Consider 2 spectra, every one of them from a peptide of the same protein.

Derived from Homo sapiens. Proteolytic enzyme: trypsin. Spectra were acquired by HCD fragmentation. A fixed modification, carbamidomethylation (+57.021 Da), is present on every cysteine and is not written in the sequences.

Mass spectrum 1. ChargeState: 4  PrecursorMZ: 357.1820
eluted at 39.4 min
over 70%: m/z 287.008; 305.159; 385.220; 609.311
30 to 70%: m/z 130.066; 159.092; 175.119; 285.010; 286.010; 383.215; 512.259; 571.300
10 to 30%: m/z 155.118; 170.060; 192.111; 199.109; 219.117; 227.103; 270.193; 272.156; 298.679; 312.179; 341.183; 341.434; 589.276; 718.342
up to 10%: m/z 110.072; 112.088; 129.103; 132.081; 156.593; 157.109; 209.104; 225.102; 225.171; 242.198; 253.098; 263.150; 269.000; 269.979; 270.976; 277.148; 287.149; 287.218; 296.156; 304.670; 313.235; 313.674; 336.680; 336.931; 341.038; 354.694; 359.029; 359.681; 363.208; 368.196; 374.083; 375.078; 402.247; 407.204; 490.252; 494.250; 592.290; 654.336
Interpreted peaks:
y1 +R 175.119
y2 +H 312.179
y2++ 156.593
y3 +A 383.215
y3++ 192.111
y4 +E 512.259
y5 +P 609.311
y5++ 305.159
y6++ +V 354.694
b2 +RI 270.193
b3 +D 385.220
b4 +W 571.300
b5 +M[Oxidation] 718.342
y1-H2O 157.109
y4-H2O 494.250
y5-NH3 592.290
y5-H2O++ 296.156
b3-NH3 368.196
b4-H2O++ 277.148
b5-CH4SO 654.336
a2 242.198
precursor-CH4SO++++ 341.183
internal PE-CO 199.109
internal AH 209.104
internal PE 227.103
H immonium 110.072
R-NH3 immonium 112.088
W immonium 159.092
precursor-CH4SO++++ isotope 341.434
What it could be:
1. RIDWM[Oxidation]VPEAHR (confident)

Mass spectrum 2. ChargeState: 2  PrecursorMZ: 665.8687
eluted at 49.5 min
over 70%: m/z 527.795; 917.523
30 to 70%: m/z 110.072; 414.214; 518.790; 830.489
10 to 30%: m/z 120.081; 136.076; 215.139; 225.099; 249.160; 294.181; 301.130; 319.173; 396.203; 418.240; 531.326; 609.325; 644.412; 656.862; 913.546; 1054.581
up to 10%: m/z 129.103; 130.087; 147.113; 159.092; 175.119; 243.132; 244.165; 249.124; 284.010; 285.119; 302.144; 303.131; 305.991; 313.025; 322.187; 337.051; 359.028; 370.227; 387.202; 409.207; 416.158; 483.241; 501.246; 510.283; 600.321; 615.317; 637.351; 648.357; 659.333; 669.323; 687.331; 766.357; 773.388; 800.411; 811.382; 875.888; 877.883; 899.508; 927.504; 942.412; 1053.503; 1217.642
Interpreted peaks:
y1 +R 175.119
y3 +GS 319.173
y4 +V 418.240
y5 +L 531.326
y6 +L 644.412
y7 +W 830.489
y8 +S 917.523
y9 +H 1054.581
y9++ 527.795
y10 +Y 1217.642
y10++ 609.325
b3 +LYH 414.214
b4 +S 501.246
b5 +W 687.331
b6 +L 800.411
y3-NH3 302.144
y8-H2O 899.508
y9-H2O++ 518.790
y10-H2O++ 600.321
b3-H2O 396.203
b4-H2O 483.241
a2 249.160
a5 659.333
precursor-H2O++ 656.862
internal HS 225.099
internal YH 301.130
internal SWL 387.202
H immonium 110.072
Y immonium 136.076
W immonium 159.092
What it could be:
1. LYHSWLLVGSR (confident)

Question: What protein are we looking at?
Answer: Semaphorin-4F (SEMA4F, O95754).

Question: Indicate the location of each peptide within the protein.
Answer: RIDWMVPEAHR (99-109), LYHSWLLVGSR (492-502).

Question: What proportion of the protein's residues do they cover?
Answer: 22/770 residues (3%).